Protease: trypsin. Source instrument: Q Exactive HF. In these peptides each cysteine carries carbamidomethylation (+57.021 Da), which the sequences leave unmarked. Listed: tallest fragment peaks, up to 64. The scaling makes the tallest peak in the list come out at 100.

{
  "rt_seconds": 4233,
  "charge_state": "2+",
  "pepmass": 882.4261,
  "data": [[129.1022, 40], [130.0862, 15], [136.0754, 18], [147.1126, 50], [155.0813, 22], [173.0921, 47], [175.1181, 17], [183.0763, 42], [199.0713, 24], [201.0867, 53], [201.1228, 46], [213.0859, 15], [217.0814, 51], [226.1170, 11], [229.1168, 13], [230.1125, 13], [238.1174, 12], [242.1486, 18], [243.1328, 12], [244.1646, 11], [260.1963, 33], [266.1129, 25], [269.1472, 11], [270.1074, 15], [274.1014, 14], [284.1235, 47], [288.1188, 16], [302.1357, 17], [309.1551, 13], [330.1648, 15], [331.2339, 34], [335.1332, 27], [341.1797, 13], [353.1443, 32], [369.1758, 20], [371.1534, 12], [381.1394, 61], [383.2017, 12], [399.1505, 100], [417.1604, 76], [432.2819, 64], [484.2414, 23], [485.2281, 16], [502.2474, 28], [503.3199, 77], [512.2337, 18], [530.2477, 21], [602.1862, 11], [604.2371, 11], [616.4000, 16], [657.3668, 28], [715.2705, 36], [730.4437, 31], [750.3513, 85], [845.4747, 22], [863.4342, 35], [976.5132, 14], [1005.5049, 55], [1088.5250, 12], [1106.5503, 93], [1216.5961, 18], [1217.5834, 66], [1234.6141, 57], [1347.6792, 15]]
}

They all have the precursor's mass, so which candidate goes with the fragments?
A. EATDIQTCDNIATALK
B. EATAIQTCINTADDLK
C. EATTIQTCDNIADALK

Answer A: EATDIQTCDNIATALK.

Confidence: 99%
Explained peaks: 129.1022 is y1-H2O; 130.0862 is y1-NH3; 147.1126 is y1; 173.0921 is a2; 183.0763 is b2-H2O; 199.0713 is int TD-H2O; 201.0867 is b2; 201.1228 is int DI-CO; 217.0814 is int TD; 229.1168 is int DI; 230.1125 is int QT; 242.1486 is int IQ; 260.1963 is y2; 270.1074 is int ATD-H2O; 284.1235 is b3-H2O; 288.1188 is int ATD; 302.1357 is b3; 330.1648 is int TDI; 331.2339 is y3; 399.1505 is b4-H2O; 417.1604 is b4; 432.2819 is y4; 502.2474 is a5; 503.3199 is y5; 512.2337 is b5-H2O; 530.2477 is b5; 616.4000 is y6; 730.4437 is y7; 845.4747 is y8; 1005.5049 is y9; 1088.5250 is y10-H2O; 1106.5503 is y10; 1216.5961 is y11-H2O; 1217.5834 is y11-NH3; 1234.6141 is y11; 1347.6792 is y12